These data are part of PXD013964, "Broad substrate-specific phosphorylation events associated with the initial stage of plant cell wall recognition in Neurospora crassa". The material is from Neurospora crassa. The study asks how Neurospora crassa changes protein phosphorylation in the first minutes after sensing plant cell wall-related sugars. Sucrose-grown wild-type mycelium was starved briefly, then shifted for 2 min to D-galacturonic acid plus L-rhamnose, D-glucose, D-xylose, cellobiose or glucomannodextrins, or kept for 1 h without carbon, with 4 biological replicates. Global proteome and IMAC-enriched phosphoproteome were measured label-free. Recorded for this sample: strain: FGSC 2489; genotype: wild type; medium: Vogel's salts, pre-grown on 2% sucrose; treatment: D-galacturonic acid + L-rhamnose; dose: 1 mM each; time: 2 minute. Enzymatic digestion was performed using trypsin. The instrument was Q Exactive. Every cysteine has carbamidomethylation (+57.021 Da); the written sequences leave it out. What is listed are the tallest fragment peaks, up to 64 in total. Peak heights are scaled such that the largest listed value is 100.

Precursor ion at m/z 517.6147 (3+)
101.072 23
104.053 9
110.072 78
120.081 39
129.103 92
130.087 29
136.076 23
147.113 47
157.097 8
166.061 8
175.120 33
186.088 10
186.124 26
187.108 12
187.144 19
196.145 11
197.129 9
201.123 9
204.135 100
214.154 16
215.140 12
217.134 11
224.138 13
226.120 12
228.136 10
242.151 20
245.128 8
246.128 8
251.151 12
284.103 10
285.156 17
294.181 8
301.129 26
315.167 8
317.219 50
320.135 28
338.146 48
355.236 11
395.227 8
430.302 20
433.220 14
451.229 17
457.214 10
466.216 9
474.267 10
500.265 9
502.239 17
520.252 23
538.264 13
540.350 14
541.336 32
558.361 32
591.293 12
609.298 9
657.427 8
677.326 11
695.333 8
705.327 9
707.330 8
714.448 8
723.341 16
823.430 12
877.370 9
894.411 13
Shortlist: {"EAHLSANNGVQLIGK": "99%"}
Modifications: none | Monoisotopic mass: 1549.8213 Da | Precursor error: +0.7 ppm | Share of listed intensity explained: 71% | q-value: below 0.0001 | Taxon: Neurospora crassa | Residues the ladder does not order: E1-H3
Marked peaks:
mz,ion
204.135,y2+
129.103,y1-H2O+
110.072,immonium H
317.219,y3+
338.146,b3+
147.113,y1+
558.361,y5+
541.336,y5-NH3+
130.087,y1-NH3+
320.135,b3-H2O+
186.124,y2-H2O+
520.252,b5-H2O+
101.072,immonium Q
242.151,int QL
430.302,y4+
451.229,b4+
285.156,int GVQ
723.341,b7+
214.154,int QL-CO
433.220,b4-H2O+
538.264,b5+
894.411,b9+
591.293,b6-H2O+
226.120,b4++
251.151,int HL
187.108,y2-NH3+
355.236,int QLI
228.136,int VQ
186.088,int AN
201.123,int LS
705.327,b7-H2O+
609.298,b6+
877.370,b9-NH3+
714.448,y7+
657.427,y6+
157.097,int GV